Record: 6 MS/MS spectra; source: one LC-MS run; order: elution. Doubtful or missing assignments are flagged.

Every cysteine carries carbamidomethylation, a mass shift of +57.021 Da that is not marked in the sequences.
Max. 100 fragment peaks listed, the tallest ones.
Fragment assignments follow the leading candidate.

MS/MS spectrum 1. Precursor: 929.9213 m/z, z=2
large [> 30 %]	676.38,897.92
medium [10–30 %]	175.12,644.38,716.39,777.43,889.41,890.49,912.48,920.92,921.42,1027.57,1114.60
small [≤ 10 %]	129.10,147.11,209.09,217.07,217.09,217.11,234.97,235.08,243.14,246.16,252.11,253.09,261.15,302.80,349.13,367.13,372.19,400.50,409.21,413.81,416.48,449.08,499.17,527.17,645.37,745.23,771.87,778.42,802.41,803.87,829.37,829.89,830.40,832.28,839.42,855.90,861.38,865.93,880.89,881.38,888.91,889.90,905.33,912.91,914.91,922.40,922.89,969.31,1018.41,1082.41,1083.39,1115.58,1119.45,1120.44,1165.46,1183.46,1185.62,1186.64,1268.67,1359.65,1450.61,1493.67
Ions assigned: 175.12 -> y1+, 235.08 -> b2-H2O+, 246.16 -> y2+, 253.09 -> b2+, 349.13 -> b3-H2O+, 367.13 -> b3+, 409.21 -> y3+, 499.17 -> a4+, 527.17 -> b4+, 676.38 -> y6+, 745.23 -> b6+, 777.43 -> y7+, 803.87 -> y14++, 832.28 -> b7+, 861.38 -> y15++, 897.92 -> precursor-CH4SO++, 905.33 -> b8-CH4SO+, 920.92 -> precursor-H2O++, 921.42 -> precursor-NH3++, 1018.41 -> b9-CH4SO+, 1027.57 -> y9+, 1082.41 -> b9+, 1114.60 -> y10+, 1119.45 -> b10-CH4SO+, 1165.46 -> b10-H2O+, 1183.46 -> b10+, 1185.62 -> y11+, 1268.67 -> y12-CH4SO+, 1450.61 -> b13+
Plausible peptides:
- HN[Deamidated]NCM[Oxidation]ASHLTPAVYAR (95%)

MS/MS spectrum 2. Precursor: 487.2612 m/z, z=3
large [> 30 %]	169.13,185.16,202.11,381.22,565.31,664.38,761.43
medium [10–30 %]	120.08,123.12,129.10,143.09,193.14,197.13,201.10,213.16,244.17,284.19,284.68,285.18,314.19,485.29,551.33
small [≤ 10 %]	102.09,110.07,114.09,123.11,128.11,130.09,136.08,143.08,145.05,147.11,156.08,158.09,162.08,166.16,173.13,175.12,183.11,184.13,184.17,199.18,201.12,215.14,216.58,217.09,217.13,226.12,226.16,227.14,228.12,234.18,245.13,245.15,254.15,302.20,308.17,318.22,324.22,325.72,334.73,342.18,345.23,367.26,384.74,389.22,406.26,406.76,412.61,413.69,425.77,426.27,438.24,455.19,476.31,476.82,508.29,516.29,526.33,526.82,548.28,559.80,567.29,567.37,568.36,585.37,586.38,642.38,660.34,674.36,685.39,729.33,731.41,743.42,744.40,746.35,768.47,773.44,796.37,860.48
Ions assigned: 110.07 -> immonium H, 129.10 -> y1-H2O+, 130.09 -> y1-NH3+, 147.11 -> y1+, 201.10 -> a1+, 226.16 -> y2-H2O+, 227.14 -> y2-NH3+, 244.17 -> y2+, 308.17 -> int(LGH), 314.19 -> a2+, 342.18 -> b2+, 381.22 -> y3+, 438.24 -> y4+, 455.19 -> int(PQND), 551.33 -> y5+, 559.80 -> y10++, 567.29 -> b4+, 761.43 -> y7-H2O+, 796.37 -> b6+
Plausible peptides:
- [Acetyl]-WLPQNDLLGHPK (80%)
- [Acetyl]-WIPQNDLLGHPK (10%)
Mass alone cannot separate the I and L versions.

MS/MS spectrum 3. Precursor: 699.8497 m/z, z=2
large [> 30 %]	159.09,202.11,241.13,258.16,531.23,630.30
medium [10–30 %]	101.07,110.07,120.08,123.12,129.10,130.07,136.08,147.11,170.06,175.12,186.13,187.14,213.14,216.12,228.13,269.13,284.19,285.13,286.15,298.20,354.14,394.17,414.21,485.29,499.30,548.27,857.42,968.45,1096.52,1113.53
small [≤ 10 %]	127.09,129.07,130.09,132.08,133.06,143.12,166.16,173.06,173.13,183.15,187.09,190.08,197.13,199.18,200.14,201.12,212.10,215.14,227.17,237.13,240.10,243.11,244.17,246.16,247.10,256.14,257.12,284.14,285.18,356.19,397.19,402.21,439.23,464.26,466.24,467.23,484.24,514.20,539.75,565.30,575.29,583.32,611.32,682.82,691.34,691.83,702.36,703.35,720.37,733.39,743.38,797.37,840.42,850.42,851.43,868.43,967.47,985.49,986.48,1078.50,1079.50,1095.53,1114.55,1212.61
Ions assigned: 101.07 -> immonium Q, 110.07 -> immonium H, 120.08 -> immonium F, 133.06 -> y1+, 159.09 -> immonium W, 173.06 -> y2-NH3+, 190.08 -> y2+, 247.10 -> y3+, 258.16 -> a2+, 286.15 -> b2+, 356.19 -> int(VQQ), 394.17 -> y4+, 397.19 -> b3-NH3+, 414.21 -> b3+, 464.26 -> int(NIVH), 514.20 -> y5-NH3+, 531.23 -> y5+, 630.30 -> y6+, 691.34 -> precursor-NH3++, 743.38 -> y7+, 857.42 -> y8+, 968.45 -> y9-NH3+, 985.49 -> y9+, 1096.52 -> y10-NH3+, 1113.53 -> y10+, 1212.61 -> y11+
Plausible peptides:
- WVQQNIVHFGGN (99%)

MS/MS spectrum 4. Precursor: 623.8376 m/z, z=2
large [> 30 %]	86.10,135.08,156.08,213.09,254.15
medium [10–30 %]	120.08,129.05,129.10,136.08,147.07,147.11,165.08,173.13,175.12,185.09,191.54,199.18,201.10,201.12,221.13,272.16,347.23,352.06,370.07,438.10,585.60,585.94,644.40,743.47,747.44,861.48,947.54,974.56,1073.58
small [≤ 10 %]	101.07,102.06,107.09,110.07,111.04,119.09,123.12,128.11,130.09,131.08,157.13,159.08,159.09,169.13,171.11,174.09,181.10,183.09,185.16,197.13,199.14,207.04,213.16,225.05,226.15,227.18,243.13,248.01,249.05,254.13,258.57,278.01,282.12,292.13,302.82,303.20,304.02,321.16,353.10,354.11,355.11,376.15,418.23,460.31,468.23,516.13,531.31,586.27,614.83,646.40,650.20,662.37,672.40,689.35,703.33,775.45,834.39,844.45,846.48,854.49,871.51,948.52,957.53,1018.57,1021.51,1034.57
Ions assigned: 86.10 -> immonium L/I, 101.07 -> immonium Q, 129.10 -> y1-H2O+, 130.09 -> y1-NH3+, 136.08 -> immonium Y, 147.11 -> y1+, 185.09 -> a2+, 213.09 -> b2+, 303.20 -> y3+, 376.15 -> b3+, 418.23 -> y4+, 531.31 -> y5+, 614.83 -> precursor-H2O++, 644.40 -> y6+, 743.47 -> y7+, 854.49 -> y8-NH3+
Plausible peptides:
- [Delta:H(2)C(2)]-DAYQVILDGVK (70%)

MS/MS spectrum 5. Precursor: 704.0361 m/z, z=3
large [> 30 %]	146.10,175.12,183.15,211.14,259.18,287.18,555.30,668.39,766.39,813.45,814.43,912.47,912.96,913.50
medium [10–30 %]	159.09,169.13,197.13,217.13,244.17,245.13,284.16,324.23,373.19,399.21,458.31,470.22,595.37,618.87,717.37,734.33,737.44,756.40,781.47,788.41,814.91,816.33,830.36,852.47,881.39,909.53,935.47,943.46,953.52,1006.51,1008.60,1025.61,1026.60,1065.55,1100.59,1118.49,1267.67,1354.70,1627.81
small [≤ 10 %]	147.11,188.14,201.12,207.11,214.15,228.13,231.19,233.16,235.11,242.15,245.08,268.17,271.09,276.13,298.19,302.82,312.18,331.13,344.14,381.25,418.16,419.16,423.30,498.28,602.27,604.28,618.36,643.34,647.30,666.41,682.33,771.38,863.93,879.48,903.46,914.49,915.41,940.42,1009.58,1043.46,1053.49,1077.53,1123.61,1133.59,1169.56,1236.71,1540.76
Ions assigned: 175.12 -> y1+, 259.18 -> a2+, 284.16 -> int(PVS), 287.18 -> b2+, 312.18 -> y2+, 399.21 -> y3+, 470.22 -> int(PVSGE), 498.28 -> y4+, 555.30 -> y5+, 668.39 -> y6+, 756.40 -> b7+, 781.47 -> y7+, 863.93 -> y17++, 903.46 -> y18-H2O++, 909.53 -> y8+, 912.47 -> y18++, 1008.60 -> y9+, 1123.61 -> y10+, 1267.67 -> y12+, 1354.70 -> y13+, 1540.76 -> y15+, 1627.81 -> y16+
Plausible peptides:
- [Delta:H(2)C(2)]-IFPVSGESGSDVQLLGVSHR (80%)

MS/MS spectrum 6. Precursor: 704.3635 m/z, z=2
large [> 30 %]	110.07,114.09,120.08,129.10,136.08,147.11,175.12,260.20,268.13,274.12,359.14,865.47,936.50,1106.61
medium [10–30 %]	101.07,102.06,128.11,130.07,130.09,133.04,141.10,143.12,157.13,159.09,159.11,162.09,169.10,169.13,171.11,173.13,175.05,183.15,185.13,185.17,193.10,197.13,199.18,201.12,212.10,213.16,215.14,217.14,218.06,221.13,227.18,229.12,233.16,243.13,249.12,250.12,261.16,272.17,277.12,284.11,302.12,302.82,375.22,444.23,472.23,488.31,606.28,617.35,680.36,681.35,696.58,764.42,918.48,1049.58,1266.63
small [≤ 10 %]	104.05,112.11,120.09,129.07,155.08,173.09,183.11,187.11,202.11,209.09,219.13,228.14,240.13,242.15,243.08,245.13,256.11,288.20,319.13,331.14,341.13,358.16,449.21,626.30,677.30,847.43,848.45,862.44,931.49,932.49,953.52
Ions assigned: 102.06 -> immonium E, 114.09 -> a1+, 120.08 -> immonium F, 129.10 -> y1-H2O+, 130.09 -> y1-NH3+, 133.04 -> immonium C(cam), 147.11 -> y1+, 242.15 -> int(GLA), 260.20 -> y2+, 274.12 -> a2+, 284.11 -> b2-H2O+, 302.12 -> b2+, 331.14 -> a3+, 341.13 -> b3-H2O+, 358.16 -> int(EID), 359.14 -> b3+, 375.22 -> y3+, 444.23 -> a4+, 449.21 -> int(ATFE), 472.23 -> b4+, 488.31 -> y4+, 617.35 -> y5+, 626.30 -> b6-H2O+, 764.42 -> y6+, 848.45 -> y7-NH3+, 865.47 -> y7+, 936.50 -> y8+, 1049.58 -> y9+, 1106.61 -> y10+, 1266.63 -> y11+
Plausible peptides:
- [Acetyl]-VCGLATFEIDLK (90%)

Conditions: The biological source of the sample is Mus musculus. Jejunum enterocyte lysates (Triton X-100/NP40); lactose-agarose pull-down with on-bead trypsin/LysC digestion, or Gal3-His Ni-NTA pull-down, SDS-PAGE band, in-gel digestion, StageTip desalting; nanoLC-MS/MS on Q Exactive HF-X or Orbitrap Fusion. The sample: strain: C57BL/6; material: jejunum enterocytes. Digest: trypsin. Fragmentation mode: HCD.